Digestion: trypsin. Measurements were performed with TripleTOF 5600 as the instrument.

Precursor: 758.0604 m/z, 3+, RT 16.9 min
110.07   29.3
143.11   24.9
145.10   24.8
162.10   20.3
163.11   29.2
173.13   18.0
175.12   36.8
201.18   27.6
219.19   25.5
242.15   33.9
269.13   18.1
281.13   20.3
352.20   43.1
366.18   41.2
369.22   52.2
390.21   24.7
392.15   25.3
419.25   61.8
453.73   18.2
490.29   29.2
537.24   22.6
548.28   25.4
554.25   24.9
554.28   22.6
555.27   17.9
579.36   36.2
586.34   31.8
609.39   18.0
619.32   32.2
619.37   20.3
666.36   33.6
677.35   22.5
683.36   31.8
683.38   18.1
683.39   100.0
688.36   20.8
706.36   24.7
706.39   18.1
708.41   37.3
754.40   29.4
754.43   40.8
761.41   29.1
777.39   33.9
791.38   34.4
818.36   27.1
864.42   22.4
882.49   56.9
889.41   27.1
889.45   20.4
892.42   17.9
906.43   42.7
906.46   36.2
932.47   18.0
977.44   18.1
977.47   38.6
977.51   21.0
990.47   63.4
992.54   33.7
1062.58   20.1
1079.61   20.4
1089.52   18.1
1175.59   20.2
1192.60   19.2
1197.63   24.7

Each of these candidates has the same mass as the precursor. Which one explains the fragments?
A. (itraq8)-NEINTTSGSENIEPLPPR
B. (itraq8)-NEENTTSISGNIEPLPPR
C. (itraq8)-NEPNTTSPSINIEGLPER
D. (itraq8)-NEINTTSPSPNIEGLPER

Option: B; peptide: (itraq8)-NEENTTSISGNIEPLPPR. Ion types: b and y; matched: 6 for A, 9 for B, 2 for C and 3 for D.

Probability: 0.99
Labelled peaks: 175.12 y1, 352.20 y3-NH3, 369.22 y3, 419.25 b1, 579.36 y5, 677.35 b3, 708.41 y6, 791.38 b4, 892.42 b5, 992.54 y9, 1062.58 y10-NH3, 1175.59 b8-H2O